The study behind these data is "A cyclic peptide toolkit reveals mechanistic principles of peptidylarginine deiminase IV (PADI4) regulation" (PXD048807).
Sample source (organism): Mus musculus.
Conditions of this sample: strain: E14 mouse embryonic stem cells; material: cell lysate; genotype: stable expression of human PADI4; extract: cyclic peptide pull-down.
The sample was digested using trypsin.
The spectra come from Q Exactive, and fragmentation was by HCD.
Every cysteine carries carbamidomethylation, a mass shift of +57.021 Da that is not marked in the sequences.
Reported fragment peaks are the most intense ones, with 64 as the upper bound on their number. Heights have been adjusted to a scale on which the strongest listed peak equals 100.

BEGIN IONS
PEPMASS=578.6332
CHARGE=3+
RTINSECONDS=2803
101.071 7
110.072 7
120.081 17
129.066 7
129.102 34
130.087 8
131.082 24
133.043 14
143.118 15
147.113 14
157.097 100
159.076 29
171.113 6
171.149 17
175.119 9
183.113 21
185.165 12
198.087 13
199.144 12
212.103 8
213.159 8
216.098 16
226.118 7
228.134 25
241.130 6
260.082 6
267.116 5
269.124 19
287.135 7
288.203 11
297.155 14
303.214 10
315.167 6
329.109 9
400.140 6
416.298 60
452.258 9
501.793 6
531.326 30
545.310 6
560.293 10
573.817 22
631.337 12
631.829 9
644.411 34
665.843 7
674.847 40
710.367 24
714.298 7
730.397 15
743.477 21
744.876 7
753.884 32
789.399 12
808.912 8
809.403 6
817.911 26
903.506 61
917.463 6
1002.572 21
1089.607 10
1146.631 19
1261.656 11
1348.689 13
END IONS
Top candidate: VGASASDGSVCVLDLRK (secure)
Modified residues: only the fixed ones
Formula: C71H124N22O26S
Monoisotopic mass: 1732.8778 Da
Bond coverage: 16 of 16
Precursor neutral mass: 1732.878 Da
Order not shown by the fragments: none
Fragment annotation: b2 at 157.097 | y7 at 903.506 | y3 at 416.298 | y12 2+ at 674.847 | a2 at 129.102 | y5 at 644.411 | y14 2+ at 753.884 | y4 at 531.326 | AS internal at 159.076 | y16 2+ at 817.911 | b3 at 228.134 | AS-CO internal at 131.082 | y13 2+ at 710.367 | y10 2+ at 573.817 | y8 at 1002.572 | y6 at 743.477 | y10 at 1146.631 | GAS internal at 216.098 | immonium C(cam) at 133.043 | y1 at 147.113 | b4-H2O at 297.155 | GAS-H2O internal at 198.087 | y12 at 1348.689 | y11 2+ at 631.337 | y15 2+ at 789.399 | VL-CO internal at 185.165 | y11 at 1261.656 | y2 at 303.214 | y9 at 1089.607 | y7 2+ at 452.258 | VL internal at 213.159 | y1-NH3 at 130.087 | y16-H2O 2+ at 808.912 | GA-CO internal at 101.071 | GASA internal at 287.135 | b9-H2O at 714.298 | GA internal at 129.066 | y14-H2O 2+ at 744.876 | y12-H2O 2+ at 665.843 | y8 2+ at 501.793 | b4 at 315.167 | y16-NH3 2+ at 809.403 | y9 2+ at 545.310